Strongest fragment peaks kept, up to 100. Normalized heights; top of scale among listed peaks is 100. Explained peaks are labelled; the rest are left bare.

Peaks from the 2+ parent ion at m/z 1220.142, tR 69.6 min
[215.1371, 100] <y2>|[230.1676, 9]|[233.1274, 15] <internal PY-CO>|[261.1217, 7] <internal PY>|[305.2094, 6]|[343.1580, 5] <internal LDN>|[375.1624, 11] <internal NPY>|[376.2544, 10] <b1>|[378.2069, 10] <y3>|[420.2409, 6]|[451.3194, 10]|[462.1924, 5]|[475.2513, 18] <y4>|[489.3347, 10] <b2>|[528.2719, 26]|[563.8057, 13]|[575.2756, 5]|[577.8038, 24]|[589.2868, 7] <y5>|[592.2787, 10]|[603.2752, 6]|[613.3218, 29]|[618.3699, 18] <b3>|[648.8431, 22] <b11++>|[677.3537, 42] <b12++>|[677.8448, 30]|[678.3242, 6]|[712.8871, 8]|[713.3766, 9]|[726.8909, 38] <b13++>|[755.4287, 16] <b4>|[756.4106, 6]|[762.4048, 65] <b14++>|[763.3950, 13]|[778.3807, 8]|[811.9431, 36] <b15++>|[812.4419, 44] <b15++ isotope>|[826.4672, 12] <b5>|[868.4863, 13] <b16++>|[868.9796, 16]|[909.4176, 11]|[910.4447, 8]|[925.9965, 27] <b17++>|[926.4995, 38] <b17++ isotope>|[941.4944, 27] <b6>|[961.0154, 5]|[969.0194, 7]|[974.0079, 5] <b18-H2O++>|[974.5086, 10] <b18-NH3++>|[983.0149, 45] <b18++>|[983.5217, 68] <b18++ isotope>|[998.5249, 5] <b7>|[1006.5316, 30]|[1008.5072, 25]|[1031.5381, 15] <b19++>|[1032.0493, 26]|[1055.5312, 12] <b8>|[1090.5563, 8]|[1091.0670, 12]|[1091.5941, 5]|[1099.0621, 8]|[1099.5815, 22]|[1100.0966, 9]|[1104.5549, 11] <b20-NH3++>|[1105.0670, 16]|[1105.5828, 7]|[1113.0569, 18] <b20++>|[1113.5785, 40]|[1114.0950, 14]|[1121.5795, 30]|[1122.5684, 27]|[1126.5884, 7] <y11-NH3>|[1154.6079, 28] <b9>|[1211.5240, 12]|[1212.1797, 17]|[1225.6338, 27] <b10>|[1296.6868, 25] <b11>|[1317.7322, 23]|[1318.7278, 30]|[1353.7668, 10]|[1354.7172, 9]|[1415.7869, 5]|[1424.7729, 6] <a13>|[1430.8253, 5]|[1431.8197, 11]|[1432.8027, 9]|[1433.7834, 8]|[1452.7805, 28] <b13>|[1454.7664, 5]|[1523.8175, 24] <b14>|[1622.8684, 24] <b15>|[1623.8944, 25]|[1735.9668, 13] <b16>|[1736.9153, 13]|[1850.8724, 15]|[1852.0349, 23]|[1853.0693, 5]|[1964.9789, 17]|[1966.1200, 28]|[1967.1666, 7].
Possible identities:
- [TMTpro]-AIEHADGGVAAGVAVLDNPYPV [confident, 99%]
PTMs: a TMTpro tag on the N-terminus | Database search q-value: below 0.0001 | Neutral mass: 2438.269 Da | Stretches of unproven order: P21-V22

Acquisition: The study's record names Homo sapiens and Bos taurus. The digest was prepared with trypsin. The spectra come from Orbitrap Ascend, and fragmentation was by HCD.